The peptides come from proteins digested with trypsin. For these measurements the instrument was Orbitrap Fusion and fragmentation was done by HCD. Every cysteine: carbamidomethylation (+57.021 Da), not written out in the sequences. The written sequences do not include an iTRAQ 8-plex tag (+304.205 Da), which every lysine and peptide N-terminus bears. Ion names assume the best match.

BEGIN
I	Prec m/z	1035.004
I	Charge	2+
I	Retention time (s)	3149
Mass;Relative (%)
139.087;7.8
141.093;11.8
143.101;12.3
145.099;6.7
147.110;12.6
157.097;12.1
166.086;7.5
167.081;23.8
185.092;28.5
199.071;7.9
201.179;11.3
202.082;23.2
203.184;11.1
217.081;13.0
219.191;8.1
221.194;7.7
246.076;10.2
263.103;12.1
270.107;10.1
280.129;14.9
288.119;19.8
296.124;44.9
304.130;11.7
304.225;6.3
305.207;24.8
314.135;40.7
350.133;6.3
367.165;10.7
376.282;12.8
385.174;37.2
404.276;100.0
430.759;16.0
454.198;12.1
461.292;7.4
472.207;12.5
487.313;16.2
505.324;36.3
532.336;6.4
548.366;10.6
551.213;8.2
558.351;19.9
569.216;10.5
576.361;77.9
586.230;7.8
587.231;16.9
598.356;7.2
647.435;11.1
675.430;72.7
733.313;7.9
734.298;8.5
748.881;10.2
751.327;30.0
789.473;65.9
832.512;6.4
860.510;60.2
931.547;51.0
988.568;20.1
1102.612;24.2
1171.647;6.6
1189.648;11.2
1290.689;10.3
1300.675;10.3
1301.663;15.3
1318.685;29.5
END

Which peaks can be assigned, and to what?
y1 = 166.09, y2 = 280.13, y3 = 367.17, y7 = 751.33, b1 = 404.28, b2 = 505.32, b3 = 576.36, b4 = 675.43, b5 = 789.47, b6 = 860.51, b7 = 931.55, b8 = 988.57, b9 = 1102.61, b10 = 1189.65, b11 = 1318.69, y2-17 = 263.10, y3-17 = 350.13, y7-18 = 733.31, y7-17 = 734.30, b2-18 = 487.31, b3-18 = 558.35, b10-18 = 1171.65, b11-18 = 1300.68, b11-17 = 1301.66, a1 = 376.28, a3 = 548.37, a4 = 647.44, a6 = 832.51, a11 = 1290.69, internal-PS-28 = 157.10, internal-PS-18 = 167.08, internal-PS = 185.09, internal-SE-18 = 199.07, internal-NS = 202.08, internal-SE = 217.08, internal-SEA-18 = 270.11, internal-SEA = 288.12, internal-SEP-18 = 296.12, internal-SEP = 314.14

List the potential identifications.
VTAVNAAGNSEPSEASNF (99%)

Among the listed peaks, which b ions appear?
b1, b2, b3, b4, b5, b6, b7, b8, b9, b10 and b11.

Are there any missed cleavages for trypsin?
No, none.

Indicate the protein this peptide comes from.
Titin (A0A480SN35), residues 24090 to 24107; number of other genes with the same peptide: 18.